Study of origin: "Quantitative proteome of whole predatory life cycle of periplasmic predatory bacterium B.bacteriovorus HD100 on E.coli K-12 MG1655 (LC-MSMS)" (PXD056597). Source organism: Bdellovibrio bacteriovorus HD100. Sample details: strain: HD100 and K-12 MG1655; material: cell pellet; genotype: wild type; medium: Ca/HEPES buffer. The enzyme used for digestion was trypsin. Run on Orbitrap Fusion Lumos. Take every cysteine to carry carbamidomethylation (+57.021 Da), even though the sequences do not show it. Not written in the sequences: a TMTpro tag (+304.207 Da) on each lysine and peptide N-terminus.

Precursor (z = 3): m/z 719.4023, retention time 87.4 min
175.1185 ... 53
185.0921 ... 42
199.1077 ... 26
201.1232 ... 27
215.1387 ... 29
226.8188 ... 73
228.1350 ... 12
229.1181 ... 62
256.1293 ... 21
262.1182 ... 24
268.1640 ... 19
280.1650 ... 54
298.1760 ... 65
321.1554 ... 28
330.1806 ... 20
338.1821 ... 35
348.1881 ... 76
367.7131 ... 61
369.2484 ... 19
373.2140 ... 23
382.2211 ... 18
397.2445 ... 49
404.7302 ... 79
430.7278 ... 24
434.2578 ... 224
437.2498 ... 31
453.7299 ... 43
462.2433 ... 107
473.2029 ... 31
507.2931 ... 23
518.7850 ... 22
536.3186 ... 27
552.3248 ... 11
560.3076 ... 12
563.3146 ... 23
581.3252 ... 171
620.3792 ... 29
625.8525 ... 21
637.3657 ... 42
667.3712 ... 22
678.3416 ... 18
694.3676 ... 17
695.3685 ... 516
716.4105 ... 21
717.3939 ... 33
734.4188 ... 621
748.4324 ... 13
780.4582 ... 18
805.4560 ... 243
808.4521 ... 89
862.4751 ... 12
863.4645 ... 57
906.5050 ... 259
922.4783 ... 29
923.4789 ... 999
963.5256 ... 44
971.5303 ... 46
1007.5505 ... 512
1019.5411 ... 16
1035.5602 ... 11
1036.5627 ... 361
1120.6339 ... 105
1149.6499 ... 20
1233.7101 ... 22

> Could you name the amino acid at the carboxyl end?
It is arginine (R).

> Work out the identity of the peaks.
[(175.1185, "y1 +R"), (338.1821, "y2 +Y"), (437.2498, "y3 +V"), (536.3186, "y4 +V"), (637.3657, "y5 +T"), (734.4188, "y6 +P"), (367.7131, "y6^2"), (805.4560, "y7 +A"), (906.5050, "y8 +T"), (1007.5505, "y9 +T"), (1120.6339, "y10 +I"), (1233.7101, "y11 +L"), (434.2578, "b1 +E"), (581.3252, "b2 +F"), (695.3685, "b3 +N"), (808.4521, "b4 +L"), (923.4789, "b5 +D"), (1036.5627, "b6 +L"), (1149.6499, "b7 +I"), (321.1554, "y2-NH3"), (716.4105, "y6-H2O"), (717.3939, "y6-NH3"), (563.3146, "b2-H2O"), (678.3416, "b3-NH3"), (1019.5411, "b6-NH3"), (667.3712, "a3"), (780.4582, "a4"), (199.1077, "internal PT"), (201.1232, "internal TV"), (215.1387, "internal IT"), (228.1350, "internal NL"), (229.1181, "internal LD"), (262.1182, "internal FN"), (280.1650, "internal PTV-H2O"), (298.1760, "internal PTV"), (397.2445, "internal PTVV"), (560.3076, "internal PTVVY")]

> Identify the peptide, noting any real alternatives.
EFNLDLITTAPTVVYR 99%

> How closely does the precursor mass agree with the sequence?
With a calculated m/z of 719.4023, the error comes to +0.1 ppm.

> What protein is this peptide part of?
Elongation factor 4 (lepA, P60930), residues 360 to 375.

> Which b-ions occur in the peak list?
b1, b2, b3, b4, b5, b6 and b7.

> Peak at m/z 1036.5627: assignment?
m/z 1036.5627 is labelled b6, which refers to the first 6 residues (EFNLDL), charge 1+.